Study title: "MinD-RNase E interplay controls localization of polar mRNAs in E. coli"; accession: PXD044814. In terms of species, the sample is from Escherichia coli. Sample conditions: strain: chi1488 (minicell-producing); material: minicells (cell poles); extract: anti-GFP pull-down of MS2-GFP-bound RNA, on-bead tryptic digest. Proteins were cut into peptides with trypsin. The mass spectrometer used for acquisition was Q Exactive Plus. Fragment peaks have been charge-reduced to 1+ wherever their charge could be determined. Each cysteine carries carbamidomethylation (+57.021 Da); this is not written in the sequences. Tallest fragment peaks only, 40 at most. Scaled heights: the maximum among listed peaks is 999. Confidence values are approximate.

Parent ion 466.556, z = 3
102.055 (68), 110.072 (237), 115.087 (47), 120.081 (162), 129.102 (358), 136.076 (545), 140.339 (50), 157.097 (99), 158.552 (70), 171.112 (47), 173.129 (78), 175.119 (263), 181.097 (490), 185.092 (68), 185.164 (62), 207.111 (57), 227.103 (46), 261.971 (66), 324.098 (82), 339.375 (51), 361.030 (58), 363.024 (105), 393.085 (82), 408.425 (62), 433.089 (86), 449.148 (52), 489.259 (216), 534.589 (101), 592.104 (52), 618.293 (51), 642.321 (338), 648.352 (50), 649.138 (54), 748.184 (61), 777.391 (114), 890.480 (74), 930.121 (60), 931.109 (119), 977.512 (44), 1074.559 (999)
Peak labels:
y(1): 175.119
y(5): 648.352
y(6): 777.391
y(7): 890.480
y(8): 977.512
y(8)²⁺: 489.259
y(9): 1074.559
b(2): 324.098
int(PS-CO): 157.097
int(PS): 185.092
Imm-E: 102.055
Imm-Y: 136.076
Candidates, best first:
#1 YCPSIEDKVMR | 99%
Mods: only the fixed ones; Calculated monoisotopic mass: 1396.6479 Da; Bonds covered: 6 of 10; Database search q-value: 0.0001; Protein match: tRNA uridine 5-carboxymethylaminomethyl modification enzyme MnmG (mnmG, Q8XAY0); Location: 276-286; Protein's organism: Escherichia coli; Neutral mass: 1396.646 Da